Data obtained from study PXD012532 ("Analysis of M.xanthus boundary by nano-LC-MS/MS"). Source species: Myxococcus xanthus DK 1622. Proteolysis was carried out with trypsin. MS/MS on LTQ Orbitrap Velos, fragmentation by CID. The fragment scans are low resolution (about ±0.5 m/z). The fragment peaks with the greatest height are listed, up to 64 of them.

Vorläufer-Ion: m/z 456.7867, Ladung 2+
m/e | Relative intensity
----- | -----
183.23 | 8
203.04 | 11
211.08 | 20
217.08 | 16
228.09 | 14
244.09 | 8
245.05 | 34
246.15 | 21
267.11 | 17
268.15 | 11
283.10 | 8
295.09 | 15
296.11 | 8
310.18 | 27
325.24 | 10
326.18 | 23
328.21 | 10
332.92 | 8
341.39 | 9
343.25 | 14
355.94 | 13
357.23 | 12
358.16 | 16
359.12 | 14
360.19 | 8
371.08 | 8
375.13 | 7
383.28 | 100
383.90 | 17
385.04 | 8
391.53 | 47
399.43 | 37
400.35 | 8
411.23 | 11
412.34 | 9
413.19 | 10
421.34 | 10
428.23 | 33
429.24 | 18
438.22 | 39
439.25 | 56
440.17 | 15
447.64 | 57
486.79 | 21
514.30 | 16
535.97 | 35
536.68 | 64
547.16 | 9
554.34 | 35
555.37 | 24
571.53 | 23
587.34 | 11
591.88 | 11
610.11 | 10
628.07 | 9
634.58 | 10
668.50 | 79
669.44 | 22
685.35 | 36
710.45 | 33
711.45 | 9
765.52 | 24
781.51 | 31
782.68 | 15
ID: FPLRPVAL (99%)
PTMs: none
Formula: C45H73N11O9
Mass error: -0.5 ppm
Intensity explained: 39%
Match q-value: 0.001
Source protein: Lipoprotein (MXAN_0659, Q1DEJ6)
Location: 200-207
Termini: one end was not made by the enzyme
Fragment ions:
| m/z | ion |
|---|---|
| 203.04 | y2 |
| 399.43 | y4 |
| 555.37 | y5 |
| 668.50 | y6 |
| 765.52 | y7 |
| 383.28 | y7++ |
| 245.05 | b2 |
| 358.16 | b3 |
| 514.30 | b4 |
| 710.45 | b6 |
| 781.51 | b7 |
| 217.08 | a2 |
| 447.64 | precursor-H2O++ |
| 400.35 | y4 isotope |
| 669.44 | y6 isotope |
| 711.45 | b6 isotope |
| 782.68 | b7 isotope |